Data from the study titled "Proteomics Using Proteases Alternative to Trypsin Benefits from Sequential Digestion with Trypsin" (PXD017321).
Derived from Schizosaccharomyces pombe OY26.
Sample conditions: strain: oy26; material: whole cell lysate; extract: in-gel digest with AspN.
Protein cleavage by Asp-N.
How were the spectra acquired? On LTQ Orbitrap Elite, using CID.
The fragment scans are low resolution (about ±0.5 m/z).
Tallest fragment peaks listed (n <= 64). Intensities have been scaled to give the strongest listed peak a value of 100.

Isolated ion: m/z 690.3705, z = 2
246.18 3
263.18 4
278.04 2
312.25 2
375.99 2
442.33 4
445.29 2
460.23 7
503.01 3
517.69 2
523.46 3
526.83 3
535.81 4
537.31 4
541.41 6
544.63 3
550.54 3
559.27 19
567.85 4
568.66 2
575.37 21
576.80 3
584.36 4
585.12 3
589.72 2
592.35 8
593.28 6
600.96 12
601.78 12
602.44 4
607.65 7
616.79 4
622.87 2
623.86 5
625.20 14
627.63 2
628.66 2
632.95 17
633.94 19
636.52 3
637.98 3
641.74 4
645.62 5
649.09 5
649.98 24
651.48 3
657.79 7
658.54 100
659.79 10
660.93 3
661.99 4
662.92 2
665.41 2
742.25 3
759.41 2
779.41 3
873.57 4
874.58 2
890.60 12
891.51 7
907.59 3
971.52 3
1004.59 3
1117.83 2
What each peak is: 246.18: y2, 537.31: y4, 665.41: y5, 890.60: y7, 1004.59: y8, 632.95: y10²⁺, 263.18: b2, 971.52: b8, 625.20: b10²⁺, 873.57: y7-NH3, 874.58: y7-NH3 M+1, 891.51: y7 M+1
Ranking:
  DM[Oxidation]LNPKKKYNL	99%
Modifications: oxidation on M2
Molecular formula: C61H102N16O18S
Theoretical neutral mass: 1378.7279 Da
Bond coverage: 9 of 10
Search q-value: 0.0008
From protein: Pyruvate carboxylase (pyr1, Q9UUE1)
Neutral mass: 1378.726 Da